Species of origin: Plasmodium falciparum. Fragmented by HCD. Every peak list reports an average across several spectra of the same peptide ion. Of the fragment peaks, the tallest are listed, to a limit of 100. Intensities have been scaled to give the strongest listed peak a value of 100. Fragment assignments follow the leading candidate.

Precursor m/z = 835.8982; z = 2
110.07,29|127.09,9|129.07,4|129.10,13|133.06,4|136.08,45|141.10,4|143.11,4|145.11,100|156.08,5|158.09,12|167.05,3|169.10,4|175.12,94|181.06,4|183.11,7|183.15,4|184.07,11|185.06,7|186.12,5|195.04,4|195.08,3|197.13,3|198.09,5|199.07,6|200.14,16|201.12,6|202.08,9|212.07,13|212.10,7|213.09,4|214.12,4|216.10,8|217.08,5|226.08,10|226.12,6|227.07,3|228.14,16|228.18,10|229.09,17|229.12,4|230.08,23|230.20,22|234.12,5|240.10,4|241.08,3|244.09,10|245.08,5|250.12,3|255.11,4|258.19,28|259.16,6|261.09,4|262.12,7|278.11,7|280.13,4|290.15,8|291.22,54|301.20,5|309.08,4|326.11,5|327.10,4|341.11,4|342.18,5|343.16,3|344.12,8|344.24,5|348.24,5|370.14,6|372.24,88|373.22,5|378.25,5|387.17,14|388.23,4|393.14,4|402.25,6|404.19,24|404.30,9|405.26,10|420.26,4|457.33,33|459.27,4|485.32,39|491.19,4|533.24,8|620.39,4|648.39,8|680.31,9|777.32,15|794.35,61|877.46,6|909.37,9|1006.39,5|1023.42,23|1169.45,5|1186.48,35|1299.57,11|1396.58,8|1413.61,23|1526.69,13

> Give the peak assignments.
175.12 y1, 290.15 y2, 404.19 y3, 533.24 y4, 680.31 y5, 794.35 y6, 909.37 y7, 1023.42 y8, 1186.48 y9, 1299.57 y10, 1413.61 y11, 258.19 b1, 372.24 b2, 485.32 b3, 648.39 b4, 877.46 b6, 158.09 y1-NH3, 387.17 y3-NH3, 777.32 y6-NH3, 1006.39 y8-NH3, 1169.45 y9-NH3, 1396.58 y11-NH3, 230.20 a1, 344.24 a2, 457.33 a3, 620.39 a4, 200.14 internal NI-CO, 202.08 internal ND-CO, 216.10 internal EN-CO, 226.08 internal EN-H2O, 228.14 internal NI, 230.08 internal ND, 234.12 internal NF-CO, 244.09 internal EN, 250.12 internal YN-CO, 262.12 internal NF, 278.11 internal YN, 344.12 internal NDN, 393.14 internal YND, 491.19 internal NDNF, 136.08 immonium Y, 145.11 tag ion

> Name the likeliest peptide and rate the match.
[iTRAQ4plex]-INIYNDNFENDR
Estimated confidence: 0.99
Could also be: none found